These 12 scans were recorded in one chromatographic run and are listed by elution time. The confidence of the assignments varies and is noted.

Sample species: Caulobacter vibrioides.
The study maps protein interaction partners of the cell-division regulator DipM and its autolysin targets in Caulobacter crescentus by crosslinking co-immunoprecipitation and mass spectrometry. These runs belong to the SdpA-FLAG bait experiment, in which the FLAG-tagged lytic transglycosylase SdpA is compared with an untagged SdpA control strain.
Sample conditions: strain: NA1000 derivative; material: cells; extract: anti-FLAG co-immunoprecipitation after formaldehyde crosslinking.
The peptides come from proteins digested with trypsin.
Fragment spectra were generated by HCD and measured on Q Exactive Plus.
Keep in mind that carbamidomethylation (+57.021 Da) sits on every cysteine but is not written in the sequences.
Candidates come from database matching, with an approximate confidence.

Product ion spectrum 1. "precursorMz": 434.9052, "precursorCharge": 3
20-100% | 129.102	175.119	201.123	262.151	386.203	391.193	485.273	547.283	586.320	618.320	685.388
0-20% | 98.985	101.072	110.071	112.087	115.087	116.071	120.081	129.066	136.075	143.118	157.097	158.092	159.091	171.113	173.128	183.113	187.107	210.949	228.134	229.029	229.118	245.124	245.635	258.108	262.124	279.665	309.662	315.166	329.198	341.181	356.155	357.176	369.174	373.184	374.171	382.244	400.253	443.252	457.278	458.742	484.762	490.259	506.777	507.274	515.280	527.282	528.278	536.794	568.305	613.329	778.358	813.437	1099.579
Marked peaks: 175.119 y1, 262.151 y2, 391.193 y3, 490.259 y4, 245.635 y4 2+, 547.283 y5, 618.320 y6, 309.662 y6 2+, 201.123 b2, 400.253 b4, 515.280 b5, 586.320 b6, 685.388 b7, 158.092 y1-NH3, 245.124 y2-NH3, 373.184 y3-H2O, 374.171 y3-NH3, 386.203 y8-NH3 2+, 183.113 b2-H2O, 382.244 b4-H2O, 568.305 b6-H2O, 173.128 a2, 101.072 int AG-CO, 129.066 int AG, 129.102 int GV-CO, 143.118 int AV-CO, 157.097 int GV, 171.113 int AV, 228.134 int VAG, 229.118 int VE, 258.108 int ADA, 315.166 int KAD, 357.176 int ADAV, 112.087 R-NH3 immonium
Likeliest peptide: SLKADAVAGVESR
Est. probability: 0.99
Could also be: none

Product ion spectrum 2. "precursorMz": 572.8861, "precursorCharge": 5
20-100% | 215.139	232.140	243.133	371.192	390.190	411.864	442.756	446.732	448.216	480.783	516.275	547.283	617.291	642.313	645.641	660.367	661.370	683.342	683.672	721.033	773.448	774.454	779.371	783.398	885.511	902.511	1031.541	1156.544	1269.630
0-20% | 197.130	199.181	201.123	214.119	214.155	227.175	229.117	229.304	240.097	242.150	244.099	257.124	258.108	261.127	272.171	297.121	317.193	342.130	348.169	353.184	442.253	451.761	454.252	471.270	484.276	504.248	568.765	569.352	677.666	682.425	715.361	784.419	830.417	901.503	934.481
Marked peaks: 317.193 y3, 454.252 y4, 642.313 y6, 779.371 y7, 390.190 y7 2+, 446.732 y8 2+, 504.248 y9 2+, 568.765 y10 2+, 617.291 y11 2+, 411.864 y11 3+, 645.641 y17 3+, 683.342 y18 3+, 721.033 y19 3+, 214.119 b3, 257.124 int AAN, 342.130 int PED, 683.672 y18 3+ 13C
Likeliest peptide: AAANGESVILVREETSPEDIHGMHAAR
Est. probability: 0.90
Could also be: none

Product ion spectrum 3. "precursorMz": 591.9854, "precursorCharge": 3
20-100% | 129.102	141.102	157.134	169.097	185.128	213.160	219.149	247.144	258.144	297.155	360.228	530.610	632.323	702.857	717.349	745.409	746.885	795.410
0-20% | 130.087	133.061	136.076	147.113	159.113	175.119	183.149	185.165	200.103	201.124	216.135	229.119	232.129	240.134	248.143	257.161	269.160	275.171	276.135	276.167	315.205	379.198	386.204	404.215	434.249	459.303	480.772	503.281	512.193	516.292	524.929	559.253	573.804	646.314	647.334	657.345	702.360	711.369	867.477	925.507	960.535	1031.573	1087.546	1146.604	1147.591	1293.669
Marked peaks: 147.113 y1, 275.171 y2, 404.215 y3, 503.281 y4, 632.323 y5, 745.409 y6, 960.535 y8, 480.772 y8 2+, 1031.573 y9, 516.292 y9 2+, 1146.604 y10, 573.804 y10 2+, 1293.669 y11, 647.334 y11 2+, 711.369 y12 2+, 746.885 y13 2+, 795.410 y14 2+, 530.610 y14 3+, 185.128 b2, 129.102 y1-H2O, 130.087 y1-NH3, 257.161 y2-H2O, 258.144 y2-NH3, 386.204 y3-H2O, 702.360 y12-H2O 2+, 702.857 y12-NH3 2+, 157.134 a2, 141.102 int PA-CO, 169.097 int PA, 200.103 int AQ, 201.124 int EV-CO, 216.135 int SK, 229.119 int EV, 276.135 int QF, 297.155 int PAQ, 559.253 int PAQFD
Likeliest peptide: ALPAQFDASKLEVEQK
Est. probability: 0.99
Could also be: none

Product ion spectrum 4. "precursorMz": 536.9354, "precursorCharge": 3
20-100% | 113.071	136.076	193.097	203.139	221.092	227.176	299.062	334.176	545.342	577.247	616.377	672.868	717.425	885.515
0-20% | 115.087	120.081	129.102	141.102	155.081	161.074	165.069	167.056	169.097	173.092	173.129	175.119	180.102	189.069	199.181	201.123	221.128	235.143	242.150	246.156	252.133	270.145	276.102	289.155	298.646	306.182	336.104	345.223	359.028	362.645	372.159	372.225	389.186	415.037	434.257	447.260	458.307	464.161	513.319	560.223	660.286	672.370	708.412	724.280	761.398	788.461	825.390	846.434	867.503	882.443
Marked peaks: 175.119 y1, 246.156 y2, 345.223 y3, 458.307 y4, 545.342 y5, 616.377 y6, 717.425 y7, 788.461 y8, 885.515 y9, 189.069 b2, 336.104 b3, 464.161 b4, 577.247 b5, 724.280 b6, 867.503 y9-H2O, 434.257 y9-H2O 2+, 560.223 b5-NH3, 660.286 b6-CH4SO, 161.074 a2, 252.133 int PAT-H2O, 270.145 int PAT, 389.186 int M[Oxidation]QL
Likeliest peptide: GMM[Oxidation]QLM[Oxidation]PATASLVAR
Est. probability: 0.95
Could also be: none

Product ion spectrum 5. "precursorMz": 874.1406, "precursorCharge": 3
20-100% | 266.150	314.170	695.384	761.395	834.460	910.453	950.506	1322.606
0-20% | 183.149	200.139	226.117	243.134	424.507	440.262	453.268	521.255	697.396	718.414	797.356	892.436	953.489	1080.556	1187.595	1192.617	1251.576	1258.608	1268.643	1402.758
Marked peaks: 440.262 y4, 695.384 y7, 950.506 y10, 1402.758 y14, 834.460 y17 2+, 226.117 int PQ, 266.150 int PPA, 453.268 int PILE
Likeliest peptide: VANSLAATPQPPAPILEPSAPSAPPAR
Est. probability: 0.60
Could also be: none
Another precursor seems to contribute: EIAIAETEMPGLM[Oxidation]ATR, charge 2, m/z 874.93; its peaks: 243.134 b2, 314.170 b3, 761.395 y7, 892.436 y8, 1251.576 y11, 1322.606 y12

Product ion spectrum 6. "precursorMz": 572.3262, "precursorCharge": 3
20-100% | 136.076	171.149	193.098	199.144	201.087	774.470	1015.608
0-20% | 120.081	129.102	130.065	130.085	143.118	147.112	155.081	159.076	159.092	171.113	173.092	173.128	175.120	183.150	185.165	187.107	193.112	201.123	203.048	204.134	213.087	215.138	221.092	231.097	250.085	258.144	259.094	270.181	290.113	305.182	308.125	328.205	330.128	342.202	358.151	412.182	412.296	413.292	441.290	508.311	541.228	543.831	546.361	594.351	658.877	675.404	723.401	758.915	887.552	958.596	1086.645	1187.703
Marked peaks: 147.112 y1, 204.134 y2, 305.182 y3, 546.361 y5, 675.404 y6, 774.470 y7, 887.552 y8, 958.596 y9, 1015.608 y10, 508.311 y10 2+, 1086.645 y11, 543.831 y11 2+, 1187.703 y12, 594.351 y12 2+, 658.877 y13 2+, 723.401 y14 2+, 758.915 y15 2+, 199.144 b2, 270.181 b3, 129.102 y1-H2O, 130.085 y1-NH3, 187.107 y2-NH3, 201.123 y4-NH3 2+, 171.149 a2, 143.118 int VA-CO, 155.081 int TA-H2O, 159.076 int TG, 171.113 int VA, 173.092 int TA, 201.087 int AE, 213.087 int ET-H2O, 215.138 int LT, 231.097 int ET, 258.144 int EK, 259.094 int EE, 330.128 int AEE, 342.202 int IVE
Likeliest peptide: VVAEETAGAIVEKLTGK
Est. probability: 0.99
Could also be: none

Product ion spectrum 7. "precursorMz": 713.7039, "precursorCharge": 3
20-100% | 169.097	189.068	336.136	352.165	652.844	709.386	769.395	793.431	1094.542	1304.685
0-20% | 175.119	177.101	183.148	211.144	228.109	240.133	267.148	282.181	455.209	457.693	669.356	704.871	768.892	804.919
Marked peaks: 175.119 y1, 1094.542 y9, 1304.685 y11, 652.844 y11 2+, 709.386 y12 2+, 793.431 y14 2+, 189.068 b2, 336.136 b3, 169.097 int AP, 183.148 int LP-CO, 211.144 int LP, 240.133 int APA, 282.181 int PAL, 352.165 int GFF
Likeliest peptide: MGFFAPALPLFDDKAETIR
Est. probability: 0.90
Could also be: none

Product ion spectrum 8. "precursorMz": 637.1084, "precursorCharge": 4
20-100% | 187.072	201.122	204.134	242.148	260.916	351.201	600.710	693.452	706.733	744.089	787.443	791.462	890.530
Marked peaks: 204.134 y2, 351.201 y3, 791.462 y7, 890.530 y8, 706.733 y19 3+, 187.072 b2, 242.148 int LQ
Likeliest peptide: ADLQAALRAPIYEDKVVDLIFGK
Est. probability: 0.90
Could also be: none

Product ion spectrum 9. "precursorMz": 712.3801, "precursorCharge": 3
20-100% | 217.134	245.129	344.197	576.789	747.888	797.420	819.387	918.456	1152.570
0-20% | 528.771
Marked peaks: 819.387 y6, 918.456 y7, 1152.570 y9, 576.789 y9 2+, 245.129 y2-NH3, 344.197 int PFV
Likeliest peptide: GAAPFVVLDLPHVWNAWSR
Est. probability: 0.60
Could also be: none

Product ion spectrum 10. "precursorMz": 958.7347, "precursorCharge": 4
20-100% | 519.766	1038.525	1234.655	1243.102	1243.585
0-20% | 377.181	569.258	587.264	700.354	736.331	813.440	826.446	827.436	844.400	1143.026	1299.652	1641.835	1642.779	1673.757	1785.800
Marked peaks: 826.446 y7, 1038.525 y9, 519.766 y9 2+, 1234.655 y11, 587.264 b6, 700.354 b7, 813.440 b8, 1243.102 b24 2+, 1299.652 b25 2+, 569.258 b6-H2O, 377.181 int FTQ, 736.331 int PDFTQF
Likeliest peptide: TVEDAALLLTSMSGHDPKDSTSLDIPVPDFTQFVGK
Est. probability: 0.60
Could also be: none

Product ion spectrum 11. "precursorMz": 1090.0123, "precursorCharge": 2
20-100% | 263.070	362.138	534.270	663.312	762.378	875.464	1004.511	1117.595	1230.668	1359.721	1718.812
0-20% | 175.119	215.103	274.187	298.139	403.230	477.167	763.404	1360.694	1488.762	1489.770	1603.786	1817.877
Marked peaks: 175.119 y1, 274.187 y2, 403.230 y3, 534.270 y4, 663.312 y5, 762.378 y6, 875.464 y7, 1004.511 y8, 1117.595 y9, 1230.668 y10, 1359.721 y11, 1488.762 y12, 1603.786 y13, 1718.812 y14, 1817.877 y15, 215.103 b2, 362.138 b3, 298.139 b3-CH4SO, 263.070 int DM[Oxidation], 477.167 int DM[Oxidation]VD, 1489.770 y12 13C
Likeliest peptide: VDM[Oxidation]VDDEELLELVEMEVR
Est. probability: 0.99
Could also be: none

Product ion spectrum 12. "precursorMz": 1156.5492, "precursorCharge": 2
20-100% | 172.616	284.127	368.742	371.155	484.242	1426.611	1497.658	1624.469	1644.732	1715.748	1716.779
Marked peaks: 1426.611 y12, 1497.658 y13, 1644.732 y14, 1715.748 y15, 371.155 b4, 484.242 b5, 1716.779 b16-H2O
Likeliest peptide: SPADLLAFAETFEVENANSMR
Est. probability: 0.90
Could also be: none